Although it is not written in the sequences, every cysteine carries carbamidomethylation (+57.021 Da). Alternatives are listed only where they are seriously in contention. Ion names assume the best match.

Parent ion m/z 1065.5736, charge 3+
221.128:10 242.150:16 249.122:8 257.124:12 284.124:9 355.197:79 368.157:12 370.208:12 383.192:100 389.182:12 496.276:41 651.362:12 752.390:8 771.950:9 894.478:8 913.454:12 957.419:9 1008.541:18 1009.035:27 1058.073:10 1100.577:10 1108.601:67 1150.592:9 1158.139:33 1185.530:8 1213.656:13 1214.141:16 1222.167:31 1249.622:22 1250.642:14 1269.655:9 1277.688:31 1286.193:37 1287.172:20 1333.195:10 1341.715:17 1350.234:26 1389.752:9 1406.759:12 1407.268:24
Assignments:
- y11++, 651.362
- y13++, 771.950
- y17++, 1008.541
- y18++, 1058.073
- y19++, 1108.601
- y20++, 1158.139
- y21++, 1222.167
- y22++, 1286.193
- y23++, 1350.234
- y24++, 1406.759
- b3, 284.124
- b4, 383.192
- b5, 496.276
- b7, 752.390
- y21-NH3++, 1213.656
- y22-NH3++, 1277.688
- y23-NH3++, 1341.715
- a4, 355.197
- LQ internal, 242.150
- QQ internal, 257.124
- LQQ internal, 370.208
- y17++ M+1, 1009.035
- y24++ M+1, 1407.268
Candidate sequences:
- [Gln->pyro-Glu]-QTAVLQQQVTVNTEELKGTEVQLTELRR [0.90]
Modified residues: cyclisation to pyroglutamate on the N-terminus | Formula: C136H232N40O48 | Monoisotopic mass: 3193.6943 Da | Error: +1.5 ppm | Precursor neutral mass: 3193.699 Da | Residues whose order the peaks leave open: Q1-A3, N12-E15, L16-K17, G18-R28

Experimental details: The origin of the sample is Homo sapiens. Sample details: material: colon mucosa biopsy; clinical group: rheumatoid arthritis, gastrointestinal healthy; method: label-free LC-MS/MS, Q Exactive Plus, positive DDA. enzyme=trypsin. Fragment ions were generated by HCD.